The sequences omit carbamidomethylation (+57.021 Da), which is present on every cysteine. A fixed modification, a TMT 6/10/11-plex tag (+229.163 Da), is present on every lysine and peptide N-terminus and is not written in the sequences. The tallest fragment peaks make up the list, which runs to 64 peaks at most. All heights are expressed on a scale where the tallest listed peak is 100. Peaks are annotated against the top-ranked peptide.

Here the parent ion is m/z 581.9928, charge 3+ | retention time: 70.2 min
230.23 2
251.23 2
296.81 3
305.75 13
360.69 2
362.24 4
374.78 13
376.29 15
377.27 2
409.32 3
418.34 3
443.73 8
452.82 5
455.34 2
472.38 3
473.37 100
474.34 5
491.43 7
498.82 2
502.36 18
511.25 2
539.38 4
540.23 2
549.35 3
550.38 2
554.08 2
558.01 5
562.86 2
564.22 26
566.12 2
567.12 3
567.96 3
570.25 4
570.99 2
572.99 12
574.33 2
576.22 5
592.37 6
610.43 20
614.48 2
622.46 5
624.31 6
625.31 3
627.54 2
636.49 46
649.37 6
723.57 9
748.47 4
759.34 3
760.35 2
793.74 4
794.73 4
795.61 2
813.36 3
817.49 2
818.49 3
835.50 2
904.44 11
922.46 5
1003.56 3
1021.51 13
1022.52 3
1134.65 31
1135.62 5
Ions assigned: y1 +K (376.29); y2 +P (473.37); y3 +H (610.43); y3++ (305.75); y4 +I (723.57); b4 (649.37); b5 +V (748.47); b5++ (374.78); b6 +S (835.50); b6++ (418.34); b7 +S (922.46); b8 +V (1021.51); b8++ (511.25); b9 +I (1134.65); b10++ +H (636.49); b3-H2O (574.33); b7-H2O (904.44); b8-H2O (1003.56); b8-H2O++ (502.36); a3 (564.22); y1 13C (377.27); y2 13C (474.34); b8 13C (1022.52); b9 13C (1135.62)
Putative IDs:
1. CAMGVSSVIHPK (almost certain, 99%)
Mods: only the fixed ones; Theoretical neutral mass: 1742.9577 Da; Error: -0.7 ppm; Cleavages seen: 8 of 11; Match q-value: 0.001; Protein match: Oxygen-dependent coproporphyrinogen-III oxidase, mitochondrial (CPOX, P36551); Location: 239-250; Measured neutral mass: 1742.957 Da; Cleavage: one end was not made by the enzyme; Stretches of unproven order: C1-G4

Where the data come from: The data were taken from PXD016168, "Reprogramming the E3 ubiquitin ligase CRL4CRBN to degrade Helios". Species: Homo sapiens. Experimental condition: run type: fraction series; strain: Jurkat; material: cells; health: T-cell acute lymphoblastic leukemia cell line; time: 4 hours; tmt channels: vehicle (DMSO) x3, ALV1 1 µM, ALV2 1 µM; fraction: 22. The enzyme used for digestion was trypsin. Instrument: Orbitrap Fusion Lumos, CID. Low-resolution MS/MS; allow 0.5 m/z on fragment masses.